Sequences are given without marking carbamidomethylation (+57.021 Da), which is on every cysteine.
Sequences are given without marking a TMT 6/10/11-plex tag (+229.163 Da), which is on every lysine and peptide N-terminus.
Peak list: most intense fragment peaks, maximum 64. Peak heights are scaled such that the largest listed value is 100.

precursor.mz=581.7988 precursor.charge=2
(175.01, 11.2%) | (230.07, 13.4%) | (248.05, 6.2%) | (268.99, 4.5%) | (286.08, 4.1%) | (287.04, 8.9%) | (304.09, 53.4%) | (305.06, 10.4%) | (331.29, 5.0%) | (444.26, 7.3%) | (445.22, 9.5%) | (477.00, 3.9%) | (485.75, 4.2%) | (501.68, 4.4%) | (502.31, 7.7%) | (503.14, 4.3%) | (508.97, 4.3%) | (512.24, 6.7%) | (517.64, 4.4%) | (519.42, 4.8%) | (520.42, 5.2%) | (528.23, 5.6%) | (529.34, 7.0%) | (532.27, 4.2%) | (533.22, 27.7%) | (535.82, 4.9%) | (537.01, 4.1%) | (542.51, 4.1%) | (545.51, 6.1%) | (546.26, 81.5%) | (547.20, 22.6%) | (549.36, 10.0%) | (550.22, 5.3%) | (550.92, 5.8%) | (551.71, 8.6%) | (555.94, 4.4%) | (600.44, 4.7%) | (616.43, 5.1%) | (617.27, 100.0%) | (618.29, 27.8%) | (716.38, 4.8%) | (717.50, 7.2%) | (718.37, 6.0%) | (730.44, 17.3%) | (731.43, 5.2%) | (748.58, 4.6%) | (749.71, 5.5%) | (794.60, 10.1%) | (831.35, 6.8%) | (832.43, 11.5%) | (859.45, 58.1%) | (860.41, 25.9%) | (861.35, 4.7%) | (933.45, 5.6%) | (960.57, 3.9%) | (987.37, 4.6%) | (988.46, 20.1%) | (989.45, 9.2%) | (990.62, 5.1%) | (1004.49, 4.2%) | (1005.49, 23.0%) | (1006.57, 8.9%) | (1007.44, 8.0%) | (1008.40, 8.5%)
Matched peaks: {"b4+": 617.27, "y4+": 546.26, "b6+": 859.45, "y2+": 304.09, "b4+ 13C": 618.29, "b6+ 13C": 860.41, "y4+ 13C": 547.20, "b7+": 988.46, "b5+": 730.44, "y7+": 832.43, "y1+": 175.01, "b2+": 445.22, "b7+ 13C": 989.45, "y2-NH3+": 287.04, "b3+": 502.31, "y4-H2O+": 528.23, "b5+ 13C": 731.43, "y2-H2O+": 286.08}
Top candidate: TNGDLEER
Match confidence: confident
Modifications: only the fixed ones; Molecular formula: C44[13C]4H80N13[15N]O19; Calculated monoisotopic mass: 1161.5829 Da; Precursor error: +0.2 ppm; Intensity explained: 61%; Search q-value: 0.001; Protein match: Biogenesis factor required for ATP synthase 1-like C-terminal domain-containing protein (PECAL_4P17030, A0A8J2WZZ5); Taxon: Pelagomonas calceolata; Precursor neutral mass: 1161.583 Da; Order not shown by the fragments: none

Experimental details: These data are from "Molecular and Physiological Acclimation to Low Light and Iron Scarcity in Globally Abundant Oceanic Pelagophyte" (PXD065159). Organism(s): Pelagomonas calceolata. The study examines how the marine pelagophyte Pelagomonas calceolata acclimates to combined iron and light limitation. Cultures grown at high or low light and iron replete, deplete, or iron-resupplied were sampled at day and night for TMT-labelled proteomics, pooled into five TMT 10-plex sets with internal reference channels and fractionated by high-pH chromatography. Recorded for this sample: strain: CCMP1756; material: cells; medium: Aquil synthetic seawater; mixed conditions: iron replete, deplete and resupply at high and low light, day and night, plus pooled reference; fraction: 3. Peptides were generated by digestion with trypsin. Fragmentation: CID; instrument: LTQ Orbitrap Velos. Fragment tolerance: 0.5 m/z.